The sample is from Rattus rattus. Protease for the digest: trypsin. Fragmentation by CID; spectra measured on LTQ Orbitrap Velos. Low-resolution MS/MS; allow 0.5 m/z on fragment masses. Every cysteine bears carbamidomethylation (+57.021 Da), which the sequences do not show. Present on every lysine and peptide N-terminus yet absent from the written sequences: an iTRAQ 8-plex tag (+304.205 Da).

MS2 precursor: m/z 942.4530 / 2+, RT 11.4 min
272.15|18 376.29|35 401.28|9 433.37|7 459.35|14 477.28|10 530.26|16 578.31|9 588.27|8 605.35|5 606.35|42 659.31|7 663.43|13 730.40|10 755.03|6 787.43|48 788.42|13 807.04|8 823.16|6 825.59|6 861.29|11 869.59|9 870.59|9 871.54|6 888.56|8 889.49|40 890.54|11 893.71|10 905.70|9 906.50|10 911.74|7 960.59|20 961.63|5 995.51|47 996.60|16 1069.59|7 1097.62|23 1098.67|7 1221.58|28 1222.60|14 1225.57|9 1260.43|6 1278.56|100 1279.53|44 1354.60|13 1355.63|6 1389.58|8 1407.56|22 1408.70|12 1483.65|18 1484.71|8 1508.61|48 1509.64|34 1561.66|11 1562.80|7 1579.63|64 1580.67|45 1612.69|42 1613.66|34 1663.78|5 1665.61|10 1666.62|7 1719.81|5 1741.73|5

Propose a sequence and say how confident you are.
* ATEGPEAHGAEEEPR | near certain

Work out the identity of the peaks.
{"272.15": "y2", "401.28": "y3", "530.26": "y4", "659.31": "y5", "730.40": "y6", "787.43": "y7", "995.51": "y9", "1221.58": "y11", "1278.56": "y12", "1407.56": "y13", "1508.61": "y14", "755.03": "y14++", "376.29": "b1", "477.28": "b2", "606.35": "b3", "663.43": "b4", "889.49": "b6", "960.59": "b7", "1097.62": "b8", "1225.57": "b10", "1354.60": "b11", "1483.65": "b12", "1612.69": "b13", "807.04": "b13++", "906.50": "y8-H2O", "1260.43": "y12-H2O", "1389.58": "y13-H2O", "459.35": "b2-H2O", "588.27": "b3-H2O", "578.31": "a3", "861.29": "a6", "1069.59": "a8", "788.42": "y7 M+1", "890.54": "b6 M+1", "961.63": "b7 M+1", "996.60": "y9 M+1", "1098.67": "b8 M+1", "1222.60": "y11 M+1", "1279.53": "y12 M+1", "1355.63": "b11 M+1", "1408.70": "y13 M+1", "1484.71": "b12 M+1", "1509.64": "y14 M+1", "1613.66": "b13 M+1"}

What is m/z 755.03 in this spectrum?
What appears at m/z 755.03 is y14++, namely the last 14 residues (TEGPEAHGAEEEPR), charge 2+.

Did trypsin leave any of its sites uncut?
Zero missed sites.

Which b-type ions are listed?
b1, b2, b3, b4, b6, b7, b8, b10, b11, b12 and b13.

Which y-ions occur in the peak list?
y2, y3, y4, y5, y6, y7, y9, y11, y12, y13 and y14.